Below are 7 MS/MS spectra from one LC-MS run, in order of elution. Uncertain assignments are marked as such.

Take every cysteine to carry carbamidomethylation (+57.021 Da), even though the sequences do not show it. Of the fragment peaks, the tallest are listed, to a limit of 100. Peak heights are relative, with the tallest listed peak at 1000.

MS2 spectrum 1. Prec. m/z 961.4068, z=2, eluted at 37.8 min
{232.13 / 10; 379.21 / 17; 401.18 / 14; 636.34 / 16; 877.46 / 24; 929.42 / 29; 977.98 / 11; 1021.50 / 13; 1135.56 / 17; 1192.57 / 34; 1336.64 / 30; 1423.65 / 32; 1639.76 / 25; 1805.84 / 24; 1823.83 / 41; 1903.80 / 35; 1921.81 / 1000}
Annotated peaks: y3 379.21 | b4-98 401.18 | y6 636.34 | y9 877.46 | y11 1021.50 | y13 1135.56 | y14 1192.57 | y16 1336.64 | y17 1423.65 | y19-98 1639.76
Sequence: PSS(ph)FSGSGGGGSGPSGSLFGR, about even, 55%; PS(ph)SFSGSGGGGSGPSGSLFGR, less likely, 30%

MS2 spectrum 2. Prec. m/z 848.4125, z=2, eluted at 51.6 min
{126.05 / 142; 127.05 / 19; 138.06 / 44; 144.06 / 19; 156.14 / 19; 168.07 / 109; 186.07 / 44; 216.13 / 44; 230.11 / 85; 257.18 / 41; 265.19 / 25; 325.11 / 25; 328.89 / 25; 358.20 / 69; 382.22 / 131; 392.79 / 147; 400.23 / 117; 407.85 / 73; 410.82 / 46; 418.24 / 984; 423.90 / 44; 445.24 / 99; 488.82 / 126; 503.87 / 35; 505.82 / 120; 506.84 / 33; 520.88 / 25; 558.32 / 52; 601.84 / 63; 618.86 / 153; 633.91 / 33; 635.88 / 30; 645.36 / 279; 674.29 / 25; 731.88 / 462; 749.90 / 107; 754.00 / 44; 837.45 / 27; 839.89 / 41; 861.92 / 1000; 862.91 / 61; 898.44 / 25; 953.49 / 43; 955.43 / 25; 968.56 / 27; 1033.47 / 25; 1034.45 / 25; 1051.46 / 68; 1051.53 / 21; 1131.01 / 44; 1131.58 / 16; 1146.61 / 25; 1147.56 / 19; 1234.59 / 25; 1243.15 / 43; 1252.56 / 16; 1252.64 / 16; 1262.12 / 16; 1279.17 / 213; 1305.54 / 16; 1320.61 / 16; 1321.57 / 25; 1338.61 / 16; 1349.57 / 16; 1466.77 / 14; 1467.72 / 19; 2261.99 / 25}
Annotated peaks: y2 230.11 | y3 358.20 | y4 445.24 | y5 558.32 | y6 645.36 | precursor-17(2+) 839.89 | b10-98 953.49 | y9 968.56 | b10 1051.46 | b13-18 1320.61 | b13 1338.61
Sequence: SSLGSES(ph)PLISISKPN, about even, 60%; SSLGS(ph)ESPLISISKPN, less likely, 5%

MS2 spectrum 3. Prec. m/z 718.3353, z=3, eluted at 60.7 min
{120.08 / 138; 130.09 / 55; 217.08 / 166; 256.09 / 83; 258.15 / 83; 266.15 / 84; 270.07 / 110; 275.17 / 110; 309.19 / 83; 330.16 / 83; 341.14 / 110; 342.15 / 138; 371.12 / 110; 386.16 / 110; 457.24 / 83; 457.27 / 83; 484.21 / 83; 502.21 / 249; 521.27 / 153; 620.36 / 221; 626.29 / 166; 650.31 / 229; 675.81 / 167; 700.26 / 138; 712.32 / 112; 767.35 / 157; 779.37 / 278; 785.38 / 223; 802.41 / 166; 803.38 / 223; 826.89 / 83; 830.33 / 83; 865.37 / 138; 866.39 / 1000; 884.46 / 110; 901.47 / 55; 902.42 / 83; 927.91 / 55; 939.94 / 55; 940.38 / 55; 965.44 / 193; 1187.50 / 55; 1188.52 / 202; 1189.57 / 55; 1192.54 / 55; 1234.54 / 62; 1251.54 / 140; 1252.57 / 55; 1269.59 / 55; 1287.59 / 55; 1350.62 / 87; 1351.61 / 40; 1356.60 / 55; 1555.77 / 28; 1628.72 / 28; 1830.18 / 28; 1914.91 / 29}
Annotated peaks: y1-17 130.09 | y2-17 258.15 | y2 275.17 | b4-18 371.12 | y4-64 457.27 | b5-18 484.21 | b5 502.21 | y4 521.27 | y11(2+) 626.29 | y5 650.31 | y12(2+) 675.81 | precursor-18(3+) 712.32 | y6 779.37 | b8-18 785.38 | b8 803.38 | y7 866.39 | b12 1188.52 | y11-17 1234.54 | y11 1251.54 | b13-18 1269.59 | b13 1287.59 | y12 1350.62 | b14-18 1356.60
Sequence: DGSELSTIVGNDVSEQ(deam)M(ox)VQK, highly likely, 90%
Bonds covered: 9 of 19; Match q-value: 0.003

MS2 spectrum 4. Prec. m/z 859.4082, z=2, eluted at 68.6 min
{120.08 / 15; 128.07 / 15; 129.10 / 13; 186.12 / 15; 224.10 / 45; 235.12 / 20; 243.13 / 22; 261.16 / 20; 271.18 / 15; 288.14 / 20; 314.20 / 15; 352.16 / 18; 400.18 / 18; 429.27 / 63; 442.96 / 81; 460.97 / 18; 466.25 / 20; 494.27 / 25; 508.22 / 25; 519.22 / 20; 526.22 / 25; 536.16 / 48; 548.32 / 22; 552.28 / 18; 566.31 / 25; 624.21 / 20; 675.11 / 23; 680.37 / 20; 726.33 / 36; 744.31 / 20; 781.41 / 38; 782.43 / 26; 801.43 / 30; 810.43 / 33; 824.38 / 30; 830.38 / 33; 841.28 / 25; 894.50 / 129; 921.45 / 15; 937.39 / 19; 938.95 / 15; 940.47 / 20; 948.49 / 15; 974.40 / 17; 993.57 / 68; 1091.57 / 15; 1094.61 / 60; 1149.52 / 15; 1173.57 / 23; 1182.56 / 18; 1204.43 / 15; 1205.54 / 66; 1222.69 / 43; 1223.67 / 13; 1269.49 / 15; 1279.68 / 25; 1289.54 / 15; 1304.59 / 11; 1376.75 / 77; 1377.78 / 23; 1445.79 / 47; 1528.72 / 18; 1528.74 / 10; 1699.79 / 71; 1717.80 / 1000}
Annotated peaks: y4 429.27 | b6-98 526.22 | y5-18 548.32 | b6 624.21 | y6 680.37 | b8-98 726.33 | y7 781.41 | precursor-98(2+) 810.43 | y8 894.50 | b9 937.39 | b10-98 940.47 | y9 993.57 | y10 1094.61 | y11 1222.69 | y12 1279.68 | b12 1289.54 | y13 1376.75 | y14-98 1445.79 | precursor 1717.80
Sequence: SSS(ph)PGQTVLTNHPSLL, more likely than not, 65%; SS(ph)SPGQTVLTNHPSLL, less likely, 15%; S(ph)SSPGQTVLTNHPSLL, less likely, 15%

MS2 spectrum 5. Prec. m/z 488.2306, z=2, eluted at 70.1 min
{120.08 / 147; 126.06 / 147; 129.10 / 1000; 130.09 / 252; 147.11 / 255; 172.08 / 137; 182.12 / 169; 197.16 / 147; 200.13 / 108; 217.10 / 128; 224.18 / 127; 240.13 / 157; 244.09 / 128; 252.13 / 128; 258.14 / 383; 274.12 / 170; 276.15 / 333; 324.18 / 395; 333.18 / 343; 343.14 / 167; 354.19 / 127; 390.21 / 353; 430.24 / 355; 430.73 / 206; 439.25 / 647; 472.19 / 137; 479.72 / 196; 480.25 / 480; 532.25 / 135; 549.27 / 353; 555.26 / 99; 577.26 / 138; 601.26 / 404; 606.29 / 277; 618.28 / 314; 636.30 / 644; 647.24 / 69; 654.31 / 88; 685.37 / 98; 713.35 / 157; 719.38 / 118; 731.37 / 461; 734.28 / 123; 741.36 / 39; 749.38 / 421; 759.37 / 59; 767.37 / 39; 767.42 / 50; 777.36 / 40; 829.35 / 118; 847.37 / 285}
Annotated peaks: immonium F 120.08 | y1-18 129.10 | y1-17 130.09 | y1 147.11 | b2-18 224.18 | y3 333.18 | precursor-98(2+) 439.25 | precursor-17(2+) 479.72 | y4 480.25 | y5-98 549.27 | y6-98 636.30 | y5 647.24 | b7-98 731.37 | y6 734.28 | y7-98 749.38 | b7 829.35 | y7 847.37
Sequence: KLSS(ph)FGEK, highly likely, 90%; KLS(ph)SFGEK, less likely, 10%
Bonds covered: 6 of 7; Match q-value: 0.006

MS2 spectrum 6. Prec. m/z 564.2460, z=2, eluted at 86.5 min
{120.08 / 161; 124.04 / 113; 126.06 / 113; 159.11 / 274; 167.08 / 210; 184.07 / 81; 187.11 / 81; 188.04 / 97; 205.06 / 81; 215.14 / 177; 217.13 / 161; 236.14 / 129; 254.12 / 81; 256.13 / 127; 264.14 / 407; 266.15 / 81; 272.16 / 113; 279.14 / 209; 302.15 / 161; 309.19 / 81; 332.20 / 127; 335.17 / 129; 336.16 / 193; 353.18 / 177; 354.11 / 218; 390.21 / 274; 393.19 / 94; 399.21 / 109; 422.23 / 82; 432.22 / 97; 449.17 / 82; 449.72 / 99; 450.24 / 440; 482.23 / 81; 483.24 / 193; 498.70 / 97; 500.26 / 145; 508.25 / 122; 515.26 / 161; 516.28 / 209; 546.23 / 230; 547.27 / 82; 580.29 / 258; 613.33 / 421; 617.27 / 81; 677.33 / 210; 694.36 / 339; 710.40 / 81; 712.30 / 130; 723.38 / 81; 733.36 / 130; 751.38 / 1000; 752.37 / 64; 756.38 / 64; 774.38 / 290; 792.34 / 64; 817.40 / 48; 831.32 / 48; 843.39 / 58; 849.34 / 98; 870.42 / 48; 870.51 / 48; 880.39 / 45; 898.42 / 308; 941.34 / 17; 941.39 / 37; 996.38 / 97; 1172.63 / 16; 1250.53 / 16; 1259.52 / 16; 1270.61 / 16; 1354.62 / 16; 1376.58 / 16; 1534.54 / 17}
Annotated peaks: immonium F 120.08 | a2 159.11 | b2 187.11 | y2-64 215.14 | b3-98 256.13 | y2 279.14 | y3 336.16 | b4-98 353.18 | b3 354.11 | b5-98 450.24 | precursor-98(2+) 515.26 | y5 580.29 | y6-64 613.33 | y6 677.33 | b7-98 694.36 | b8-98 751.38 | y7 774.38 | b7 792.34 | y8-98 843.39 | b8 849.34 | b9-98 898.42 | y8 941.39 | b9 996.38
Sequence: SVS(ph)PPPFGM(ox)L, highly likely, 85%; S(ph)VSPPPFGM(ox)L, less likely, 10%
Bonds covered: 7 of 9; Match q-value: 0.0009

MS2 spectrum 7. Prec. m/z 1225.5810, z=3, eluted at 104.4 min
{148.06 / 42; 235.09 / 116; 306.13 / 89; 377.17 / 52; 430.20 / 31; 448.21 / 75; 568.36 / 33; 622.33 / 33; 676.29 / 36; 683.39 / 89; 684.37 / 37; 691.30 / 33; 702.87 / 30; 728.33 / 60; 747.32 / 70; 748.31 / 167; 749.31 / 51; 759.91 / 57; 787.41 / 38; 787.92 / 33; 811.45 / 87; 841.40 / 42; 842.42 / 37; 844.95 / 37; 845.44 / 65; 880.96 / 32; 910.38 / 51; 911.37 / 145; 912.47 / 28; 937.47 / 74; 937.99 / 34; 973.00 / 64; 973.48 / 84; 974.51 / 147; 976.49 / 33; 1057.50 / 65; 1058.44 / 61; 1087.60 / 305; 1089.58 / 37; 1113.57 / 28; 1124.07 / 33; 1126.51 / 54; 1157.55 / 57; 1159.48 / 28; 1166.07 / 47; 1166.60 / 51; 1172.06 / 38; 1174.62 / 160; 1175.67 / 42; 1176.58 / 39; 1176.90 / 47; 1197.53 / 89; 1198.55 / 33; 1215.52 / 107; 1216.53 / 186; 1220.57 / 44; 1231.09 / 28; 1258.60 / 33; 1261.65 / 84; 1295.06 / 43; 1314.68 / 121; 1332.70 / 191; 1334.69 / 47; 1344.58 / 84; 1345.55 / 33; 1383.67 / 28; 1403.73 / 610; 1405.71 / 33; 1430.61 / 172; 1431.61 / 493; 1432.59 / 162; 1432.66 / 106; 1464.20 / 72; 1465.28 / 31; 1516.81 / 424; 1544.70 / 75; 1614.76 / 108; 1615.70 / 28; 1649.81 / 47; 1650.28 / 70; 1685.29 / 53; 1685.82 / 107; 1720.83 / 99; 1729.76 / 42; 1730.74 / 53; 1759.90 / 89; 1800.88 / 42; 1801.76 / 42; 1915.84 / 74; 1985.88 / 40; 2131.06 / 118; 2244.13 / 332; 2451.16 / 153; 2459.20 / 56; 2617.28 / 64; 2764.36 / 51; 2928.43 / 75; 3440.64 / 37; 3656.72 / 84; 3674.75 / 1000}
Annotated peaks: y1 148.06 | y2 235.09 | y3 306.13 | y4 377.17 | y5 448.21 | b5 568.36 | b11-18(2+) 622.33 | b6 683.39 | y8 691.30 | y9 748.31 | b15(2+) 787.41 | b7 811.45 | b16(2+) 844.95 | y10 911.37 | b18(2+) 937.47 | b19(2+) 973.00 | b8 974.51 | b21-17(2+) 1057.50 | y11 1058.44 | b9 1087.60 | b22-18(2+) 1113.57 | b23-17(2+) 1157.55 | y12 1159.48 | b23(2+) 1166.07 | b10 1174.62 | y13 1216.53 | b25(2+) 1258.60 | b11 1261.65 | b12-18 1314.68 | b12 1332.70 | y14 1344.58 | b13 1403.73 | y15 1431.61 | b28(2+) 1464.20 | b14 1516.81 | y16 1544.70 | y17 1615.70 | b33(2+) 1649.81 | b34(2+) 1685.29 | b35(2+) 1720.83 | y18 1730.74 | b17 1759.90 | y19 1801.76 | y20 1915.84 | b21 2131.06 | b22 2244.13 | b24 2459.20 | b26 2617.28 | b27 2764.36 | b35 3440.64
Sequence: RVQLADQYLSSAALGDANADAISQGTFYGGGQ(deam)AAASE, highly likely, 95%
Bonds covered: 30 of 36; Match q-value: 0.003

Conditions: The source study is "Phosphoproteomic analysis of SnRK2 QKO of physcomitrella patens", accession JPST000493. The study looks for phosphoproteins that act downstream of SnRK2 protein kinases in abscisic acid (ABA) signalling in the moss Physcomitrella patens. Phosphoproteomes of a SnRK2 quadruple knockout mutant were measured by label-free LC-MS/MS, presumably alongside wild type. Recorded for this sample: organism: Physcomitrella patens. Digestion was done with trypsin. Source instrument: TripleTOF 5600.